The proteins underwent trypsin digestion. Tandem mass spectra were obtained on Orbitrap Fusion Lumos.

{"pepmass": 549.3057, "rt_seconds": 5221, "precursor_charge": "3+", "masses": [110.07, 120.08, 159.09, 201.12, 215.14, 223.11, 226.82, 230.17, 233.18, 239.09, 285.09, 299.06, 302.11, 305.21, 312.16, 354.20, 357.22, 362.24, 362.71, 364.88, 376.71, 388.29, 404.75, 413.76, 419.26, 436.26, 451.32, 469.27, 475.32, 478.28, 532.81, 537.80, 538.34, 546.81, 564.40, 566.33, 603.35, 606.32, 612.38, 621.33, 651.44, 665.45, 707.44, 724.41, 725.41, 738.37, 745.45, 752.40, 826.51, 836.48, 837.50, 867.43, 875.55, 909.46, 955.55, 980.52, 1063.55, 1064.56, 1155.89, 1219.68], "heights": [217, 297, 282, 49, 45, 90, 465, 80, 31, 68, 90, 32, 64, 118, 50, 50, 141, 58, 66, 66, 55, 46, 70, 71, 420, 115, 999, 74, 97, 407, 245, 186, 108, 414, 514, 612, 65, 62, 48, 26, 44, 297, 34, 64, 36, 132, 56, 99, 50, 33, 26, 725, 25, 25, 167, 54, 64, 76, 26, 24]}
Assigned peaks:
223.11 → y2
362.24 → b1
475.32 → b2
612.38 → b3
357.22 → b4^2
826.51 → b5
413.76 → b5^2
955.55 → b6
478.28 → b6^2
546.81 → b7^2
603.35 → b8^2
404.75 → b5-H2O^2
469.27 → b6-H2O^2
537.80 → b7-H2O^2
110.07 → immonium H
120.08 → immonium F
305.21 → whole tag
Proposed peptide: [TMTpro]-GIHTLEHLFAGF (prob. 99%)
Modified residues: a TMTpro tag on the N-terminus | Calculated mass: 1644.8949 Da | Intensity explained: 28% | Cleavages seen: 9 of 11 | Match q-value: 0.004 | Observed mass: 1644.895 Da | Termini: one end was not made by the enzyme